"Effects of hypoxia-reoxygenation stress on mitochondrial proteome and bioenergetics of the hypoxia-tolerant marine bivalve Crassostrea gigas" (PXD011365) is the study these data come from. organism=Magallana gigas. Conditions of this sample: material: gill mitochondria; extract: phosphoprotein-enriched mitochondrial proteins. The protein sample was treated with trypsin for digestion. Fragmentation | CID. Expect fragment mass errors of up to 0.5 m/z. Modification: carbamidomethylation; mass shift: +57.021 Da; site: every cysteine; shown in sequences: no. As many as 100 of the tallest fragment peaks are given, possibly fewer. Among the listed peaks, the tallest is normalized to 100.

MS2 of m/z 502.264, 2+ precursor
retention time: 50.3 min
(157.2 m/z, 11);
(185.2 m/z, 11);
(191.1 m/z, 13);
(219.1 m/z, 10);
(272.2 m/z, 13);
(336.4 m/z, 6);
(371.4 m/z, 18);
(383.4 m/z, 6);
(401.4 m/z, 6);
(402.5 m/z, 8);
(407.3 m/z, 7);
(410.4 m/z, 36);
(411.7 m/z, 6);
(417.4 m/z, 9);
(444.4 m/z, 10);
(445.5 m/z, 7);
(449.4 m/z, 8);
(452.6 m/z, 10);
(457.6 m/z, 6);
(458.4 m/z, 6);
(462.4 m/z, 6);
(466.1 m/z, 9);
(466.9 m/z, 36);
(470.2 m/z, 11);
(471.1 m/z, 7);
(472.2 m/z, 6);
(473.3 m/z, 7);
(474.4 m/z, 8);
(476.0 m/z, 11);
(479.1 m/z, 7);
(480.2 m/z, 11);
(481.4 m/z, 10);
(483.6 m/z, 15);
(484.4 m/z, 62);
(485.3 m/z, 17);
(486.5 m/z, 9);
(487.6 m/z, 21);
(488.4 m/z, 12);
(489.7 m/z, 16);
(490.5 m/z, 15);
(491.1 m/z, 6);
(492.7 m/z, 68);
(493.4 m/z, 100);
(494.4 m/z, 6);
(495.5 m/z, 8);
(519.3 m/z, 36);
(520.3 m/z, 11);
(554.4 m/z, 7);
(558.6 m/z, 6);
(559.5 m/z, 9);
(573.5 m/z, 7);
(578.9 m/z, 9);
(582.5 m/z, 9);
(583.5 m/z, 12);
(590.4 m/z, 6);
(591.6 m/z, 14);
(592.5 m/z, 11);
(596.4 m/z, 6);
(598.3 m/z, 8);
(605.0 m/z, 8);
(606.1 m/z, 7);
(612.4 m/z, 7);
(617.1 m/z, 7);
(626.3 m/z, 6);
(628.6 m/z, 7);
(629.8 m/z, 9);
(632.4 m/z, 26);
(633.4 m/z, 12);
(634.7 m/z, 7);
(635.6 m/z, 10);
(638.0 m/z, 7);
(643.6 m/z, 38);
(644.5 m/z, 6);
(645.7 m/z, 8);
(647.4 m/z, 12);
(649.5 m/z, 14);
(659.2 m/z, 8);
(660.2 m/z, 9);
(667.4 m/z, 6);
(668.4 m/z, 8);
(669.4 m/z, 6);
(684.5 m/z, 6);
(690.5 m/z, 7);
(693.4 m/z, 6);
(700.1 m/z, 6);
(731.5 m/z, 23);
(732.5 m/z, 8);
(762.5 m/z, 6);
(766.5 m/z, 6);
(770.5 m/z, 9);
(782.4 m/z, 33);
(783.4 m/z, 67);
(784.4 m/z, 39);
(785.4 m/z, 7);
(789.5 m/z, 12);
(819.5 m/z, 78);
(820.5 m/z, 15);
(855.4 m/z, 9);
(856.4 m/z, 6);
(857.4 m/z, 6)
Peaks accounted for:
m/z 371.4: y3 +HSK
m/z 484.4: y4 +I
m/z 647.4: y5 +Y
m/z 762.5: y6 +D
m/z 819.5: y7 +G
m/z 410.4: y7(2+)
m/z 466.9: y8(2+) +L
m/z 185.2: b2 +AL
m/z 770.5: b7
m/z 157.2: a2
m/z 493.4: precursor-H2O(2+)
m/z 485.3: y4 isotope
m/z 820.5: y7 isotope
Best candidate: ALGDYIHSK
Certainty: secure, 99%
Mods: none
Calculated mass: 1002.5134 Da
Explained intensity: 29%
Bond coverage: 7 of 8
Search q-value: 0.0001
Neutral mass: 1002.513 Da
Stretches of unproven order: S8-K9